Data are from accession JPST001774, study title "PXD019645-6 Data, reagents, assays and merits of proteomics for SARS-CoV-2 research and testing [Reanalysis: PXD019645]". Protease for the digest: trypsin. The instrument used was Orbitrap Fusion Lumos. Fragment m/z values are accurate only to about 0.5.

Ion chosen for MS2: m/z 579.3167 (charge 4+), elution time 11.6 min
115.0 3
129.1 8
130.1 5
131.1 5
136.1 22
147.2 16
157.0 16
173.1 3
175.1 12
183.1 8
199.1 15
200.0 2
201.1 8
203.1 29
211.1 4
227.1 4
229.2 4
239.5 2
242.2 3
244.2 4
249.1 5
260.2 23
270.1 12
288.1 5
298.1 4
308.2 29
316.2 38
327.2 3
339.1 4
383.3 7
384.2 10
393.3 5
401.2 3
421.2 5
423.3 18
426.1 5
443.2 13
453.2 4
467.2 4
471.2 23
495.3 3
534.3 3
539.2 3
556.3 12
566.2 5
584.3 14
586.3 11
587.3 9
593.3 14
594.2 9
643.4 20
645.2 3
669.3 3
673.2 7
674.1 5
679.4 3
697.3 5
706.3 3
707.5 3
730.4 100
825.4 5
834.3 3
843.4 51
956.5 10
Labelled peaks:
129.1 a1
157.0 y1-H2O or y2^2+
175.1 y1
211.1 b2-NH3
308.2 b3-NH3
426.1 b4
586.3 b5
593.3 y5
643.4 y12^2+
673.2 b6
706.3 y6
707.5 y14^2+
Rank 1: RAPTC[Carbamidomethyl]SLDGALPLGAQIPALHR (0.99)
Elemental formula: C100H168N32O29S | Calculated monoisotopic mass: 2313.2376 Da | Error: +0.1 ppm | Share of listed intensity explained: 19% | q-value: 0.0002 | Precursor neutral mass: 2313.238 Da | Order taken from the database: R1-T4, L7-D8, G9-A10, L11-Q16, P18-H21